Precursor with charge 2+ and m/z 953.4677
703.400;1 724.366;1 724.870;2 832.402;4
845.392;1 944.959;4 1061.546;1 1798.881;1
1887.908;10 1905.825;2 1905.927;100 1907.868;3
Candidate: ELTDSGELTQEKLDEAK, 0.90
Elemental formula: C79H132N20O34
Theoretical neutral mass: 1904.9215 Da
Matched intensity: 86%
Bond coverage: 4 of 16
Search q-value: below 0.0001
Observed mass: 1904.921 Da
Stretches of unproven order: E1-L2, T3-D4, S5-L8, T9-E11, K12-K17
What each peak is: y6 at 703.400; y9 at 1061.546; y13^2 at 724.366; y15^2 at 832.402; b8 at 845.392; parent-17^2 at 944.959; parent at 1905.927

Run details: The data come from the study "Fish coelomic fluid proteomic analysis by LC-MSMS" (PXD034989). Protease used: trypsin. Instrument | timsTOF Pro.